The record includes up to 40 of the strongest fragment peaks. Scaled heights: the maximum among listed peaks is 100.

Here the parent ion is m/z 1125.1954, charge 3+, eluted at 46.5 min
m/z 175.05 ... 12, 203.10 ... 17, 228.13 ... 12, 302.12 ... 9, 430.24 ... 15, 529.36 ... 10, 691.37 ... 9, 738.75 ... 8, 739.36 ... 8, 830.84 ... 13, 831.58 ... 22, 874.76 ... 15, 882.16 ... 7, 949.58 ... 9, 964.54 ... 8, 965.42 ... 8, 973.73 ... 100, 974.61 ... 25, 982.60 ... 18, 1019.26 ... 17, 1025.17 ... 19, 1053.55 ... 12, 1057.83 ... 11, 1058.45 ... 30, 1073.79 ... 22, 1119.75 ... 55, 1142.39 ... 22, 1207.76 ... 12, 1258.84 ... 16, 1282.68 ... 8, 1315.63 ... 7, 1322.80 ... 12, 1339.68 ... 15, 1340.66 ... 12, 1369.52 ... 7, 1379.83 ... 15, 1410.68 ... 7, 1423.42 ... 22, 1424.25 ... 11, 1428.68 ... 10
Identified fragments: y1 = 175.05; y6 = 691.37; y9 = 1053.55; y12 = 1282.68; y13 = 1339.68; y14^2 = 738.75; y16^2 = 830.84; y17^2 = 874.76; y19^2 = 973.73; y21^2 = 1073.79; y22^2 = 1142.39; y23^2 = 1207.76; y25^3 = 882.16; y26^2 = 1379.83; y27^2 = 1423.42; y30^3 = 1057.83; b2 = 203.10; b3 = 302.12; b4 = 430.24; b5 = 529.36; b12 = 1315.63; b13 = 1428.68; b18^2 = 949.58; b13-H2O = 1410.68; y8 or y28^3 = 982.60; y13 iso1 = 1340.66
First choice: AMVQVSDQTMHSIPTSPSHGSAAAYQGFSPQR
Estimated confidence: 0.99
Formula: C143H221N43O48S2
Mass error: +0.8 ppm
Share of listed intensity explained: 63%
Source protein: Pleckstrin homology domain containing, family A member 5 (Plekha5, E9Q6H8)
Organism: Mus musculus
Measured neutral mass: 3372.564 Da

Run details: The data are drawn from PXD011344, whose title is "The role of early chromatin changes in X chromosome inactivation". Origin (species): Mus musculus. Conditions of this sample: strain: TX1072 female embryonic stem cell line or derived clone; material: embryonic stem cell nuclear extract; extract: anti-FLAG immunoprecipitation, on-bead digest. Digestion protease: trypsin. The peptide ions were fragmented by HCD; the mass spectrometer was Orbitrap Fusion. Fragment m/z values are accurate only to about 0.5.